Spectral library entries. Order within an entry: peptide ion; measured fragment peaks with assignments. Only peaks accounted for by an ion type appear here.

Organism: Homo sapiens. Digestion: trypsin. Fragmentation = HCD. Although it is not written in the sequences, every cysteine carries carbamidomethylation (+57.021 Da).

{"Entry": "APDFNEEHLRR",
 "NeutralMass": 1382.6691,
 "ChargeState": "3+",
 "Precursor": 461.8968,
 "peaks": [[102.055,1,"immonium E"],[112.086,1,"immonium R-NH3"],[120.080,3,"immonium F"],[141.102,12,"a2"],[169.098,5,"b2"],[175.119,12,"y1"],[185.092,6,"internal PD-CO"],[213.087,12,"internal PD"],[284.124,1,"b3"],[291.185,5,"y4^2+"],[355.707,6,"y5^2+"],[420.227,3,"y6^2+"],[438.217,41,"y10^3+"],[468.736,5,"y7-NH3^2+"],[477.248,11,"y7^2+"],[541.780,2,"y8-H2O^2+"],[542.271,5,"y8-NH3^2+"],[550.783,52,"y8^2+"],[564.334,3,"y4-NH3"],[581.365,1,"y4"],[599.290,4,"y9-H2O^2+"],[599.784,15,"y9-NH3^2+"],[608.296,100,"y9^2+"],[648.308,3,"y10-NH3^2+"],[656.822,29,"y10^2+"],[693.378,2,"y5-NH3"]]}
Confidence in the match: 0.99